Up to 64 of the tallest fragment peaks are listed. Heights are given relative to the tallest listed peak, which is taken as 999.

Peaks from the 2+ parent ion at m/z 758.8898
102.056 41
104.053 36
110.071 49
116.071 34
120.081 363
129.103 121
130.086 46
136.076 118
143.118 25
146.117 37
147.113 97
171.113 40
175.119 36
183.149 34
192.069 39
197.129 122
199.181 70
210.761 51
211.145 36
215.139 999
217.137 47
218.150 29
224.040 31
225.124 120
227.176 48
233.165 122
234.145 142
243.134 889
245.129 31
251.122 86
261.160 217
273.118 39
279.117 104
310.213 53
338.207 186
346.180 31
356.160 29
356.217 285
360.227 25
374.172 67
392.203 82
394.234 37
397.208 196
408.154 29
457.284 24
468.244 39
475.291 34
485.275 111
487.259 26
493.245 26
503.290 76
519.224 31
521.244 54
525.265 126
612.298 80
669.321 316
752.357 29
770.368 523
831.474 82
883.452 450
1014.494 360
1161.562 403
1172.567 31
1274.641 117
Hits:
* EIIFMITGSGAYSK 0.99
Mods: none; Formula: C69H109N15O21S; Precursor error: +0.5 ppm
Peak assignments: y(1) (147.11) | y(2) (234.15) | y(3) (397.21) | y(4) (468.24) | y(5) (525.27) | y(6) (612.30) | y(7) (669.32) | y(8) (770.37) | y(9) (883.45) | y(10) (1014.49) | y(11) (1161.56) | y(12) (1274.64) | b(2) (243.13) | b(3) (356.22) | b(4) (503.29) | y(1)-H2O (129.10) | y(1)-NH3 (130.09) | y(8)-H2O (752.36) | b(2)-H2O (225.12) | b(3)-H2O (338.21) | b(4)-H2O (485.28) | a(1) (102.06) | a(2) (215.14) | a(4) (475.29) | int II-CO (199.18) | int MI-CO (217.14) | int II (227.18) | int IF-CO (233.17) | int MI (245.13) | int FM-CO (251.12) | int IF (261.16) | int GSGA (273.12) | int FM (279.12) | int MIT (346.18) | int IFM (392.20) | int FMIT (493.25) | imm(M) (104.05) | imm(F) (120.08) | imm(Y) (136.08)

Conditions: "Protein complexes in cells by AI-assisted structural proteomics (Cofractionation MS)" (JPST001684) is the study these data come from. Organism: Bacillus subtilis subsp. subtilis str. 168. Recorded for this sample: strain: 168. The enzyme used for digestion was trypsin. Tandem mass spectra were obtained on Q Exactive.